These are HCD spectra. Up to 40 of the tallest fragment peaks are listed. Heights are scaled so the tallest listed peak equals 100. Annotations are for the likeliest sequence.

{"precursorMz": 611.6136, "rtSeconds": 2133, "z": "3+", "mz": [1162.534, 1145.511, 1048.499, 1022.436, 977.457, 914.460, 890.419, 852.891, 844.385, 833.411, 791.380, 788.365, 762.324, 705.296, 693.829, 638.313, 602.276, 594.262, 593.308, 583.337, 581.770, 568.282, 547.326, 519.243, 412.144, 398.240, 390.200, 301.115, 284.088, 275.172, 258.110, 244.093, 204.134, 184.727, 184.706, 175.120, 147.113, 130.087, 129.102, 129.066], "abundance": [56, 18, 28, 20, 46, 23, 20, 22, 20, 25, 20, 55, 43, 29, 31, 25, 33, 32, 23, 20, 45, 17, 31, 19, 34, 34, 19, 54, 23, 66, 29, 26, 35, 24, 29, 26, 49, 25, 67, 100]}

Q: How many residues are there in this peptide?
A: 18 residues long.

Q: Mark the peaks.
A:
  147.113 y1+ +K
  204.134 y2+ +G
  275.172 y3+ +A
  390.200 y4+ +D
  519.243 y5+ +E
  762.324 y7+ +NE
  890.419 y8+ +K
  977.457 y9+ +S
  1048.499 y10+ +A
  1162.534 y11+ +N
  581.770 y11++
  638.313 y12++ +I
  788.365 y15++ +GDQ
  852.891 y16++ +E
  129.066 b2+ +GA
  258.110 b3+ +E
  129.102 y1-H2O+
  130.087 y1-NH3+
  1145.511 y11-NH3+
  693.829 y13-NH3++
  844.385 y16-NH3++
  412.144 b5-H2O+
  244.093 DQ internal
  301.115 GDQ internal

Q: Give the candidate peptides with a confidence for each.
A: {"GAEGDQINASKNEEDAGK": 0.99}

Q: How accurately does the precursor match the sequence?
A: The calculated value is m/z 611.6134, and the resulting error is +0.3 ppm.

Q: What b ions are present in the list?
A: b2 and b3.